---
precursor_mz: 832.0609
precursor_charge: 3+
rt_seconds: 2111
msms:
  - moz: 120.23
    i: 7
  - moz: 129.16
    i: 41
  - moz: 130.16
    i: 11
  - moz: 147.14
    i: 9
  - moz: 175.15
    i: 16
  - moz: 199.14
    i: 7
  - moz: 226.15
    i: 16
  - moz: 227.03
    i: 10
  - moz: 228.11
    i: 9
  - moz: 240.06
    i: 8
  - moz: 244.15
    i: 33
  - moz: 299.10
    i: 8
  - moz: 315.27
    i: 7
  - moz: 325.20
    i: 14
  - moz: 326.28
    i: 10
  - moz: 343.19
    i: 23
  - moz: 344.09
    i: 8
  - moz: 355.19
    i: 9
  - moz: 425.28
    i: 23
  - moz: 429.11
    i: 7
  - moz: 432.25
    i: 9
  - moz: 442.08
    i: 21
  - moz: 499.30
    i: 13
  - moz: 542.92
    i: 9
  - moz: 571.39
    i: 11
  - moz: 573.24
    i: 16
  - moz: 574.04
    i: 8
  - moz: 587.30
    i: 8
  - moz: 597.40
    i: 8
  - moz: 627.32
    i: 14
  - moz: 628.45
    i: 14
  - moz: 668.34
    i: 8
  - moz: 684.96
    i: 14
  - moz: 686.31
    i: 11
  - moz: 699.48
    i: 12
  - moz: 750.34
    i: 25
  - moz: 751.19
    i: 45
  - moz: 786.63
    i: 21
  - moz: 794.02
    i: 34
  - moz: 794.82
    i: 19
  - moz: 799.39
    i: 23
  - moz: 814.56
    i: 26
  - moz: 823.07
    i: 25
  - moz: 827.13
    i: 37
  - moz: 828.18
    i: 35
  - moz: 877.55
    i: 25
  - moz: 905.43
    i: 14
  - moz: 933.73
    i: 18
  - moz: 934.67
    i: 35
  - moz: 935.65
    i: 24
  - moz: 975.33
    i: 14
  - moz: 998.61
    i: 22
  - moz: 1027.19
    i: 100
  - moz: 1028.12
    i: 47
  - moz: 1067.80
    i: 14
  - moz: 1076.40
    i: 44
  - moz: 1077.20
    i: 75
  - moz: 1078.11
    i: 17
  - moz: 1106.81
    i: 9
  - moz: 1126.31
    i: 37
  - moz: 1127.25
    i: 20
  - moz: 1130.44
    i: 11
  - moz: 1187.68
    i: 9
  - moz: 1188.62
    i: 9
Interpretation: DKVVGKDYLLCDYNRDGDSYR 99%
Formula: C107H164N30O37S
Theoretical neutral mass: 2493.1594 Da
Backbone bonds with an ion: 11 of 20
Order not shown by the fragments: D7-Y8, L9-D12, Y13-D16, G17-D18, S19-Y20
Fragment matches: 175.15: y1, 226.15: b2-H2O, 244.15: b2, 299.10: y5²⁺, 315.27: a3, 325.20: b3-H2O, 343.19: b3, 425.28: y3, 442.08: b4, 499.30: b5, 573.24: y9²⁺, 597.40: y5, 627.32: b6, 751.19: y19³⁺, 794.02: y20³⁺, 905.43: b8, 934.67: y15²⁺, 998.61: y16²⁺, 1027.19: y17²⁺, 1076.40: y18²⁺, 1126.31: y19²⁺

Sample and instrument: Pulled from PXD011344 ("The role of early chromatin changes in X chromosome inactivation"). Source organism: Mus musculus. Sample details: strain: TX1072 female embryonic stem cell line or derived clone; material: embryonic stem cell nuclear extract; extract: anti-FLAG immunoprecipitation, on-bead digest. Peptides were produced with trypsin as the protease. MS instrument: Orbitrap Fusion | fragmentation: HCD. Fragment tolerance: 0.5 m/z.